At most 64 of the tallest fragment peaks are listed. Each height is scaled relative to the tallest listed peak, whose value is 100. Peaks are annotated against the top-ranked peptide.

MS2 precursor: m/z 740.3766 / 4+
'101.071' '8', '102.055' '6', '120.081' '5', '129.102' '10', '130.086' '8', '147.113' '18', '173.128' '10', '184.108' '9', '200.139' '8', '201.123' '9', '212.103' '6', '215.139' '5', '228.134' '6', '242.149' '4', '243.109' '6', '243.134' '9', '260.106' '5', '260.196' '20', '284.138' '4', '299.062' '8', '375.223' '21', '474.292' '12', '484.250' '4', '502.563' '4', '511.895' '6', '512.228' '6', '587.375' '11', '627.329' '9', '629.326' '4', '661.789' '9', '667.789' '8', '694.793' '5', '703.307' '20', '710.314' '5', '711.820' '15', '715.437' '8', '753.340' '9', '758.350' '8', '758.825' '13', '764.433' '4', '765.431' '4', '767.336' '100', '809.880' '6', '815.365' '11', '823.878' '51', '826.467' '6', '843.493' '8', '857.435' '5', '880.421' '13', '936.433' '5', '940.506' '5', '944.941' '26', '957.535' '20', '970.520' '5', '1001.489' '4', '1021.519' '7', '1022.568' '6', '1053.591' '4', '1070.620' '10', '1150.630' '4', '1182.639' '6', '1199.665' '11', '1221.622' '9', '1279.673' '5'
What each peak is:
Q immonium: 101.071
E immonium: 102.055
y1-H2O: 129.102
y1-NH3: 130.086
y1: 147.113
a2: 184.108
internal LN-CO: 200.139
b2: 212.103
internal LE-CO: 215.139
internal LN: 228.134
internal QI: 242.149
internal NQ: 243.109
internal LE: 243.134
y2: 260.196
y3: 375.223
y4: 474.292
internal LNQQ: 484.250
b15+++: 511.895
b15+++ 13C: 512.228
y5: 587.375
b13++: 667.789
b14-NH3++: 694.793
b14++: 703.307
y6: 715.437
b15-NH3++: 758.825
b15++: 767.336
b16-NH3++: 815.365
b16++: 823.878
y7-NH3: 826.467
y7: 843.493
b17++: 880.421
b18-NH3++: 936.433
y8-NH3: 940.506
b18++: 944.941
y8: 957.535
b19++: 1001.489
y9-NH3: 1053.591
y9: 1070.620
y10-NH3: 1182.639
y10: 1199.665
Top candidate: NPPSARN(+0.98)GGHETDAQILELNQQLVDLK
Assignment confidence: medium, 80%
Precursor neutral mass: 2957.477 Da

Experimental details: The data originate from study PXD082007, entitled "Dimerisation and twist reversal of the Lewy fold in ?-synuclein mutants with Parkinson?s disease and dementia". Material from Homo sapiens was analysed. Sample details: material: brain; extract: sarkosyl-insoluble fraction; method: label-free LC-MS/MS, Q Exactive Plus. Proteins were proteolysed with trypsin. Fragmentation by HCD.